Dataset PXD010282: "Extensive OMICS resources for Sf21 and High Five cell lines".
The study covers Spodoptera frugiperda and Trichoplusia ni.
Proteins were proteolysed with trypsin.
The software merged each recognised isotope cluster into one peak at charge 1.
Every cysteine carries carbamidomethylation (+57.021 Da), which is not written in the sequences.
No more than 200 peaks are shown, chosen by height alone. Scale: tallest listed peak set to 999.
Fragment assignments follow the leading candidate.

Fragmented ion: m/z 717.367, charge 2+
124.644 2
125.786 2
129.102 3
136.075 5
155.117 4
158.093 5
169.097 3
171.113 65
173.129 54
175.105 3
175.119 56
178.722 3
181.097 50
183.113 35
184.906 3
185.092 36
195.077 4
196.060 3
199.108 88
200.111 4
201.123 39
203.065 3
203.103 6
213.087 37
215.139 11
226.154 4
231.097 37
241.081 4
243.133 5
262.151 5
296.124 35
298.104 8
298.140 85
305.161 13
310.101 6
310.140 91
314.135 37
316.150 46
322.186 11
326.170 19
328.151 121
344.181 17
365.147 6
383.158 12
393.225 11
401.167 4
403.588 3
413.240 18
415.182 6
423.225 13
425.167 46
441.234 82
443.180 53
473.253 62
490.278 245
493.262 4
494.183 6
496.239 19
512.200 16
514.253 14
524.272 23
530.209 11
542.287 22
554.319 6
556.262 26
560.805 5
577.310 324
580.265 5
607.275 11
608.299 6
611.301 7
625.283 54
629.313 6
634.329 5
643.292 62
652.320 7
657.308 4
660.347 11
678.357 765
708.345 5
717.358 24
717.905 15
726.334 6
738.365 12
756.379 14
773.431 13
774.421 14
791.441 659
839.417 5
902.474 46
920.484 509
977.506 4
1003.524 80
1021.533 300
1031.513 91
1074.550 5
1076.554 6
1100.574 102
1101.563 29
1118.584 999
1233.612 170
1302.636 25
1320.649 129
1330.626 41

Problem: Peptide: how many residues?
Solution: 13 amino acid residues.

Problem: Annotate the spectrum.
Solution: 1118.584 -> y10, 678.357 -> y6, 791.441 -> y7, 920.484 -> y8, 577.310 -> y5, 1021.533 -> y9, 490.278 -> y4, 1233.612 -> y11, 1320.649 -> y12, 328.151 -> internal PTE, 1100.574 -> y10-H2O, 310.140 -> internal PTE-H2O, 199.108 -> internal PT, 298.140 -> b3-H2O, 441.234 -> internal PTEL, 1003.524 -> y9-H2O, 171.113 -> internal PT-CO, 473.253 -> y4-NH3, 643.292 -> b6, 175.119 -> y1, 625.283 -> b6-H2O, 173.129 -> a2, 443.180 -> internal DPTE, 181.097 -> internal PT-H2O, 316.150 -> b3, 902.474 -> y8-H2O, 201.123 -> b2, 231.097 -> internal TE, 314.135 -> internal DPT, 213.087 -> internal DP, 185.092 -> internal SP, 296.124 -> internal DPT-H2O, 183.113 -> b2-H2O, 1101.563 -> y10-NH3, 1302.636 -> y12-H2O, 326.170 -> internal TEL-H2O, 496.239 -> b5-H2O, 344.181 -> internal TEL, 756.379 -> b7, 514.253 -> b5, 774.421 -> y7-NH3, 305.161 -> y2-NH3, 773.431 -> y7-H2O, 738.365 -> b7-H2O, 215.139 -> internal LT, 660.347 -> y6-H2O, 393.225 -> y3, 322.186 -> y2, 629.313 -> internal PTELTS, 608.299 -> y11-H2O++, 203.103 -> internal TE-CO, 839.417 -> b8-H2O, 243.133 -> internal EL, 158.093 -> y1-NH3, 401.167 -> internal SDPT, 200.111 -> internal PT isotope, 203.065 -> internal SD, 169.097 -> internal PA

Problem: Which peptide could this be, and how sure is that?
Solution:
- LSDPTELTSPAFR - 99%

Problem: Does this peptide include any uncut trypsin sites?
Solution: None.

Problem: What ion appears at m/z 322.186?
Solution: Identity of m/z 322.186: y2 - the last 2 residues (FR), charge 1+.

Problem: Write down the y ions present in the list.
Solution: y1, y2, y3, y4, y5, y6, y7, y8, y9, y10, y11 and y12.

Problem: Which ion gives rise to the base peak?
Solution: The m/z 1118.584 peak is y10, meaning the last 10 residues (PTELTSPAFR), charge 1+.